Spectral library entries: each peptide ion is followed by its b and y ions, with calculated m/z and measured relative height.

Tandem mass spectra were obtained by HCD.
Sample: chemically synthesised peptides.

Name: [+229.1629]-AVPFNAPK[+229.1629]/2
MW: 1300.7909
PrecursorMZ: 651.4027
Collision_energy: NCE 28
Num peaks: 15
301.207 37 b1
376.276 3 y1
400.276 100 b2
451.768 5 y6^2
473.328 38 y2
497.328 1 b3
501.303 5 y7^2
544.366 9 y3
644.397 4 b4
658.409 7 y4
758.440 6 b5
805.477 3 y5
829.477 9 b6
902.530 57 y6
1001.598 5 y7

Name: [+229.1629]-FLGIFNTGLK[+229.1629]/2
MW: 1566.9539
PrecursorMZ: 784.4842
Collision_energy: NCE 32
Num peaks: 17
376.276 67 y1
377.239 100 b1
489.360 15 y2
490.323 68 b2
546.381 43 y3
547.344 62 b3
596.369 1 y9^2
647.429 33 y4
660.428 65 b4
761.472 46 y5
807.497 30 b5
908.540 72 y6
921.540 24 b6
1021.624 14 y7
1022.587 20 b7
1078.646 60 y8
1191.730 40 y9

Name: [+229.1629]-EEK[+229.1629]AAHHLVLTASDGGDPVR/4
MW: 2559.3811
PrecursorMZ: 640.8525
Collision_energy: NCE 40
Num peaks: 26
175.119 10 y1
359.213 1 b1
371.240 44 y3
375.554 2 b6^3
421.240 19 b7^3
423.260 1 b3^2
458.779 5 b4^2
458.935 10 b8^3
488.255 1 b2
491.957 4 b9^3
494.297 22 b5^2
562.827 100 b6^2
563.335 49 b11^3
600.310 13 y6
631.356 12 b7^2
687.898 3 b8^2
715.337 3 y7
737.433 2 b9^2
802.369 7 y8
873.406 6 y9
916.550 2 b4
974.454 9 y10
987.588 4 b5
1087.538 8 y11
1124.646 2 b6
1186.606 5 y12

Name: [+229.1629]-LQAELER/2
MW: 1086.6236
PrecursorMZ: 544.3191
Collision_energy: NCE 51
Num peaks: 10
175.119 100 y1
304.162 8 y2
343.254 50 b1
417.246 16 y3
471.313 79 b2
542.350 38 b3
546.288 3 y4
617.325 5 y5
671.393 23 b4
745.384 3 y6

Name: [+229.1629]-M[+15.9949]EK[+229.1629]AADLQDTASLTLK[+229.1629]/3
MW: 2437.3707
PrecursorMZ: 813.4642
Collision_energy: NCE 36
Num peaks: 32
376.276 99 y1
377.206 5 b1
432.257 4 b3^2
467.775 5 b4^2
489.360 59 y2
503.294 6 b5^2
506.248 4 b2
560.807 67 b6^2
590.407 100 y3
603.351 1 y9^2
617.349 12 b7^2
681.379 15 b8^2
703.492 40 y4
738.892 36 b9^2
789.416 13 b10^2
790.524 72 y5
824.934 13 b11^2
861.561 41 y6
868.451 12 b12^2
924.992 2 b13^2
962.608 47 y7
967.072 7 y14^2
975.516 2 b14^2
1031.593 9 y15^2
1077.635 29 y8
1120.607 5 b6
1205.694 12 y9
1233.691 1 b7
1318.778 22 y10
1433.805 5 y11
1504.842 2 y12
1575.879 2 y13